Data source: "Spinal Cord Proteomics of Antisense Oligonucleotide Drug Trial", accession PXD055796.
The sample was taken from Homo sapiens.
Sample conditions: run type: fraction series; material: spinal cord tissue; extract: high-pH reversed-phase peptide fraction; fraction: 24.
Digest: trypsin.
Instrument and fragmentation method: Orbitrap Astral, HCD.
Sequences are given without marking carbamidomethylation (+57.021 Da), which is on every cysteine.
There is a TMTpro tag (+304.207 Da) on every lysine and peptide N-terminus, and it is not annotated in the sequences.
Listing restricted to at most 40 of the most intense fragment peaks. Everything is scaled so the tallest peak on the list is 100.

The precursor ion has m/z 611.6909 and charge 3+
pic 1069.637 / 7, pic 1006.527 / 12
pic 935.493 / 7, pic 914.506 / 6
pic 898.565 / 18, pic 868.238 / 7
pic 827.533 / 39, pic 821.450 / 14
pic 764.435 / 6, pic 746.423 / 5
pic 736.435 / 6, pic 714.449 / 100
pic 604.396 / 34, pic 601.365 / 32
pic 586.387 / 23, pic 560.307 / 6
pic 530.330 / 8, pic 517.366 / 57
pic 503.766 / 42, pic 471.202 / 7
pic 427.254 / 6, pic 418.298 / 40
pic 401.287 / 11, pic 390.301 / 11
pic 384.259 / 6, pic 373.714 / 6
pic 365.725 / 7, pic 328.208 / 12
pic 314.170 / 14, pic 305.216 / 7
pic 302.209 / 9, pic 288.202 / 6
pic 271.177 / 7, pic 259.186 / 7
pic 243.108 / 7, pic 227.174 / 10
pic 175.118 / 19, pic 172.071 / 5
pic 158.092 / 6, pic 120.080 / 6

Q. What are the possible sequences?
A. IVSCGNAIIAELLR
Probability correct: 0.99

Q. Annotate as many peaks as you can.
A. 175.118 -> y1; 288.202 -> y2; 401.287 -> y3; 530.330 -> y4; 601.365 -> y5; 714.449 -> y6; 827.533 -> y7; 898.565 -> y8; 1069.637 -> y10; 418.298 -> b1; 517.366 -> b2; 604.396 -> b3; 764.435 -> b4; 821.450 -> b5; 935.493 -> b6; 1006.527 -> b7; 158.092 -> y1-NH3; 271.177 -> y2-NH3; 384.259 -> y3-NH3; 586.387 -> b3-H2O; 746.423 -> b4-H2O; 390.301 -> a1; 736.435 -> a4; 172.071 -> GN internal; 227.174 -> II internal; 243.108 -> GNA internal; 314.170 -> IAE internal; 427.254 -> IIAE internal; 305.216 -> intact tag